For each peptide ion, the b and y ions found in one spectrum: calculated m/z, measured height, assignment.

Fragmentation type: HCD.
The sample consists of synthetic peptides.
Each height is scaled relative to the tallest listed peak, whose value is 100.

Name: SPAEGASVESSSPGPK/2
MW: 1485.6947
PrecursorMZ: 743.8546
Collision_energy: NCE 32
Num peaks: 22
147.1128 3 y1
185.0921 48 b2
244.1656 11 y2
256.1292 59 b3
301.1870 7 y3
385.1718 43 b4
398.2398 76 y4
442.1932 13 b5
485.2718 10 y5
513.2303 20 b6
572.3038 11 y6
600.2624 7 b7
659.3359 38 y7
700.3386 27 y15++
788.3785 60 y8
828.3734 4 b9
887.4469 36 y9
974.4789 81 y10
1045.5160 32 y11
1102.5375 100 y12
1231.5801 38 y13
1302.6172 35 y14

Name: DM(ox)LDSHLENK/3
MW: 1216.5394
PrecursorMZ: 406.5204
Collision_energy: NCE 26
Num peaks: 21
131.0815 1 y2++
147.1128 15 y1
252.1448 1 y4++
261.1557 29 y2
263.0696 24 b2
320.6743 13 y5++
358.1394 2 b6++
364.1903 50 y6++
376.1537 3 b3
390.1983 12 y3
421.7038 46 y7++
478.2458 100 y8++
479.2028 1 b8++
491.1806 2 b4
503.2824 30 y4
551.7635 58 y9++
640.3413 7 y5
727.3734 16 y6
842.4003 16 y7
955.4843 1 y8
957.3982 2 b8

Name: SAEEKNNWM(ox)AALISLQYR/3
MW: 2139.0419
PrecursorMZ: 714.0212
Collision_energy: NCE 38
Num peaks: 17
159.0764 36 b2
175.1190 38 y1
288.1190 12 b3
338.1823 11 y2
417.1616 4 b4
466.2408 23 y3
480.2145 10 b8++
553.7322 9 b9++
579.3250 19 y4
589.2507 3 b10++
666.3569 100 y5
773.3424 23 b7
779.4410 82 y6
892.5251 71 y7
959.4218 10 b8
963.5622 33 y8
1034.5994 51 y9

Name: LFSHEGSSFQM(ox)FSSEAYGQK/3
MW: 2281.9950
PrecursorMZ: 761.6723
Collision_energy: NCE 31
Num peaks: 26
147.1128 16 y1
243.1290 2 b4++
261.1598 8 b2
275.1714 6 y2
332.1928 46 y3
348.1918 2 b3
485.2507 9 b4
495.2562 34 y4
496.7273 2 b9++
560.7565 22 b10++
566.2933 32 y5
614.2933 17 b5
634.2742 20 b11++
671.3148 10 b6
695.3359 20 y6
719.8190 2 y12++
758.3468 18 b7
782.3679 58 y7
845.3788 32 b8
859.3618 2 b15++
869.4000 100 y8
992.4472 26 b9
1016.4683 66 y9
1120.5059 27 b10
1163.5038 21 y10
1267.5413 6 b11

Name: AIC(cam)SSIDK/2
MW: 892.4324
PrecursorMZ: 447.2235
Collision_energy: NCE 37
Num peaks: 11
147.1128 39 y1
185.1284 26 b2
262.1397 100 y2
345.1591 3 b3
355.1629 4 y6++
375.2238 29 y3
411.7049 1 y7++
462.2558 37 y4
549.2878 47 y5
709.3185 95 y6
822.4026 3 y7

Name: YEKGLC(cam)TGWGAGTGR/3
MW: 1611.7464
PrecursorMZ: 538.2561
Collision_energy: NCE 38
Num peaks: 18
175.1190 11 y1
232.1404 4 y2
293.1132 4 b2
296.1605 1 b5++
333.1881 5 y3
390.2096 35 y4
421.2082 1 b3
461.2467 22 y5
478.2296 6 b4
518.2681 100 y6
591.3137 4 b5
704.3475 16 y7
751.3444 2 b6
761.3689 11 y8
862.4166 4 y9
909.4135 3 b8
1022.4473 2 y10
1192.5527 1 y12

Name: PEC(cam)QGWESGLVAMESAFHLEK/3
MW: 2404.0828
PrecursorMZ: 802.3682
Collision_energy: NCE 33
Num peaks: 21
147.1128 56 y1
227.1026 49 b2
276.1554 15 y2
387.1333 29 b3
389.2395 20 y3
515.1918 16 b4
526.2984 36 y4
546.2631 15 y9++
581.7817 14 y10++
631.3159 20 y11++
673.3668 28 y5
744.4039 23 y6
758.2927 36 b6
831.4359 71 y7
960.4785 66 y8
1031.3887 58 b9
1091.5190 62 y9
1144.4728 50 b10
1154.5223 20 y20++
1162.5562 100 y10
1261.6245 33 y11

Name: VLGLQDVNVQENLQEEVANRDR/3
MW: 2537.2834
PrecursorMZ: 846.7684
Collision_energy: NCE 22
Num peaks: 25
175.1190 3 y1
213.1598 23 b2
270.1812 27 b3
365.7014 1 y6++
383.2653 13 b4
430.2227 1 y7++
511.3239 8 b5
558.7733 1 y9++
615.3153 1 y10++
626.3508 7 b6
672.3367 5 y11++
725.4192 5 b7
736.8580 7 y12++
800.8873 25 y13++
839.4622 1 b8
850.4215 18 y14++
907.4430 69 y15++
938.5306 2 b9
956.9772 33 y16++
1014.4907 80 y17++
1078.5200 94 y18++
1135.0620 10 y19++
1163.5728 100 y20++
1182.5931 1 b21++
1220.1147 5 y21++

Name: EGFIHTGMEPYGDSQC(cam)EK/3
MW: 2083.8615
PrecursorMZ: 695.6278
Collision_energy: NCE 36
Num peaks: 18
147.1128 24 y1
187.0713 12 b2
276.1554 11 y2
334.1397 6 b3
436.1860 47 y3
493.6978 4 y8++
542.2242 16 y9++
564.2446 10 y4
584.2827 13 b5
651.2767 45 y5
685.3304 8 b6
742.3519 12 b7
766.3036 18 y6
823.3251 100 y7
873.3923 17 b8
986.3884 59 y8
1002.4349 24 b9
1083.4412 28 y9

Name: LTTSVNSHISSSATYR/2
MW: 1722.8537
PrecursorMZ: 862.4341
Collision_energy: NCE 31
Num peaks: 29
175.1190 15 y1
215.1390 15 b2
338.1823 9 y2
403.2187 6 b4
439.2299 7 y3
502.2871 2 b5
510.2671 6 y4
511.2567 12 y9++
554.7727 4 y10++
597.2991 10 y5
611.7942 14 y11++
616.3301 2 b6
661.3284 9 y12++
684.3311 20 y6
703.3621 3 b7
704.8444 18 y13++
755.3682 30 y14++
771.3632 100 y7
805.8921 15 y15++
840.4210 20 b8
884.4472 65 y8
953.5051 8 b9
1021.5061 47 y9
1040.5371 2 b10
1108.5382 38 y10
1222.5811 73 y11
1321.6495 14 y12
1408.6815 14 y13
1509.7292 8 y14

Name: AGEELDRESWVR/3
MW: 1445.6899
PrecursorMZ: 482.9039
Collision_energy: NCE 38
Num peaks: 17
129.0659 28 b2
175.1190 63 y1
258.1085 5 b3
274.1874 11 y2
387.1510 1 b4
416.7249 60 y6++
460.2667 11 y3
474.2383 25 y7++
500.2351 1 b5
530.7803 52 y8++
547.2987 24 y4
595.3016 60 y9++
659.8229 31 y10++
676.3413 18 y5
688.3337 100 y11++
771.3632 1 b7
900.4058 1 b8

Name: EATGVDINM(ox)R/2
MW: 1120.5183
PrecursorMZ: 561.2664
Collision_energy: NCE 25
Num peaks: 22
175.1190 2 y1
201.0870 13 b2
302.1347 6 b3
322.1544 4 y2
332.6578 1 y5++
359.1561 4 b4
382.1920 6 y6++
410.7027 4 y7++
436.1973 26 y3
458.2245 6 b5
461.2266 40 y8++
496.7451 3 y9++
549.2814 19 y4
573.2515 1 b6
664.3083 100 y5
686.3356 1 b7
763.3767 14 y6
800.3785 1 b8
820.3982 27 y7
921.4459 16 y8
947.4139 1 b9
992.4830 1 y9

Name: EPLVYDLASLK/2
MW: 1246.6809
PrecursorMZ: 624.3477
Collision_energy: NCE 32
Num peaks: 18
147.1128 7 y1
227.1026 3 b2
260.1969 7 y2
340.1867 3 b3
347.2289 19 y3
405.2238 1 y7++
418.2660 12 y4
439.2551 2 b4
454.7580 1 y8++
511.3000 1 y9++
531.3501 17 y5
559.8264 5 y10++
646.3770 33 y6
809.4404 100 y7
901.4666 1 b8
908.5088 24 y8
1021.5928 12 y9
1118.6456 1 y10